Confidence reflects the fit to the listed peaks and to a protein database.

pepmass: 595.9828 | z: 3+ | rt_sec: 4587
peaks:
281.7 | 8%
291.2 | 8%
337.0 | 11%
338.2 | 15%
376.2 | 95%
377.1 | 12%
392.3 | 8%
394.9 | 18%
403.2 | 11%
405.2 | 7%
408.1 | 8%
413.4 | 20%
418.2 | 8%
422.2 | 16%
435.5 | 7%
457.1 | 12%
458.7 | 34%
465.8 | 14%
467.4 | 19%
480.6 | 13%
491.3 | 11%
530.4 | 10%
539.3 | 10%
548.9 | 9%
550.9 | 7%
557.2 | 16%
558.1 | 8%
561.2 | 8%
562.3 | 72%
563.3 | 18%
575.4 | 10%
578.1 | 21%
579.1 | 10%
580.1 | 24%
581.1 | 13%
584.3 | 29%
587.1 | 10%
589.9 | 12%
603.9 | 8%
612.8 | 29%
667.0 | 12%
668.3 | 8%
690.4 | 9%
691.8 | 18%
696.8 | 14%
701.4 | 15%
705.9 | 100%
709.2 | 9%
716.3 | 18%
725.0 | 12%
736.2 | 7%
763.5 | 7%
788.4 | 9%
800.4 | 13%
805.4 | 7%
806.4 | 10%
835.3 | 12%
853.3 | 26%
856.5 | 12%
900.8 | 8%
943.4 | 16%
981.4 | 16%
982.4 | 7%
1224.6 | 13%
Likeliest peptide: K[+229.1629]NNSGLSFEELYR (highly likely)
Modified residues: a TMT 6/10/11-plex tag on K1 | Chemical formula: C76[13C]4H125N20[15N]O25 | Monoisotopic mass: 1784.9260 Da | Precursor error: +0.3 ppm | Backbone bonds with an ion: 8 of 12 | Protein: Cullin-3 (CUL3, Q13618) | Residues: 47-59 | Observed mass: 1784.927 Da | Residues whose order the peaks leave open: K1-S4, G5-L6
Labelled peaks:
| m/z | ion |
|---|---|
| 705.9 | y12-H2O 2+ |
| 562.3 | y4-H2O |
| 580.1 | y4 |
| 413.4 | b6-H2O 2+ |
| 563.3 | y4-H2O M+1 |
| 943.4 | y7 |
| 422.2 | b6 2+ |
| 557.2 | y9 2+ |
| 338.2 | y2 |
| 465.8 | b7 2+ |
| 725.0 | b11 2+ |
| 856.5 | y6 |
| 806.4 | b12 2+ |
| 539.3 | b8 2+ |
| 530.4 | b8-H2O 2+ |
| 709.2 | y5 |
| 603.9 | b9 2+ |
| 668.3 | b10 2+ |

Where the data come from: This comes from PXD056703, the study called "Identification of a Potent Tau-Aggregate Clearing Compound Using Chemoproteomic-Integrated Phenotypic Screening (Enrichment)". Species: Homo sapiens. Sample details: strain: SH-SY5Y; material: cell lysate; extract: streptavidin enrichment of probe-labelled proteins. The sample was digested using trypsin. Fragmentation by CID; spectra measured on Orbitrap Fusion Lumos. Fragment tolerance: 0.5 m/z.